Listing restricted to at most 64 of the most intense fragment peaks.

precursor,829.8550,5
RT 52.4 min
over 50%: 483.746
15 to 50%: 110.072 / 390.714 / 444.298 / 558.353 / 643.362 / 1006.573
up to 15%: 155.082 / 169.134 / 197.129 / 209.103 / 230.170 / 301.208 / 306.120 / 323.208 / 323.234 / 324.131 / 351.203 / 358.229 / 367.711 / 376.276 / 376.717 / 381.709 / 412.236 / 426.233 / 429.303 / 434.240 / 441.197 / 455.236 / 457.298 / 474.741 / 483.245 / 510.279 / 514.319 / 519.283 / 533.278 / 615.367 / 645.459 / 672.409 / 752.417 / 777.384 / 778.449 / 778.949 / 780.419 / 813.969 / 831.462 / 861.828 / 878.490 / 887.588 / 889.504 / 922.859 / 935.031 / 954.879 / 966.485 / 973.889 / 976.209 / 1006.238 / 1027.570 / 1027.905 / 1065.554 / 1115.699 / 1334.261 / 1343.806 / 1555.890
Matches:
1. (+229.16)-AGVGEHADVPGPVM(+15.99)VEEK(+229.16)LEAPDIDLDLELRK(+229.16) (high)
Modified residues: a TMT 6/10/11-plex tag on the N-terminus, oxidation on M14, a TMT 6/10/11-plex tag on K18 and a TMT 6/10/11-plex tag on K32
Theoretical neutral mass: 4144.2334 Da
Intensity explained: 83%
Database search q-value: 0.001
Neutral mass: 4144.239 Da
Stretches of unproven order: P10-G11, P12-M14, V15-K18, P22-D23, I24-D25, L26-D27, L28-E29, L30-R31
Peaks accounted for: 110.072 is immonium H, 155.082 is int(PG), 169.134 is int(VP-CO), 197.129 is int(VP), 209.103 is int(HA), 230.170 is cleaved tag, 301.208 is b1, 306.120 is int(GEH-H2O), 323.234 is y3++, 324.131 is int(GEH), 351.203 is int(VPGP), 358.229 is b2, 376.276 is y1, 381.709 is b6-H2O++, 390.714 is b6++, 426.233 is b7++, 429.303 is a3, 441.197 is int(PDID), 444.298 is y5++, 457.298 is b3, 474.741 is b8-H2O++, 483.746 is b8++, 514.319 is b4, 533.278 is b9++, 558.353 is y7++, 615.367 is a5, 643.362 is b5, 645.459 is y3, 672.409 is y9++, 778.449 is y11++, 778.949 is y11++ 13C, 780.419 is b6, 813.969 is y12++, 861.828 is y18+++, 878.490 is y13++, 887.588 is y5, 935.031 is y14++, 966.485 is b8, 976.209 is y21+++, 1027.570 is y23+++, 1027.905 is y23+++ 13C, 1065.554 is b9, 1115.699 is y7, 1343.806 is y9, 1555.890 is y11

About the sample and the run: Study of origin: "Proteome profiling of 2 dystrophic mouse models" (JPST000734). Species: Mus musculus. Experimental condition: strain: C57BL/6 background; material: tibialis anterior muscle; health: mixed: healthy and Duchenne muscular dystrophy models; time: 80 weeks of age; multiplexed genotypes: wild type, mdx, mdx52 (3 mice each); fraction: IEF fraction 33. The proteins underwent trypsin digestion. Acquisition: HCD on Q Exactive.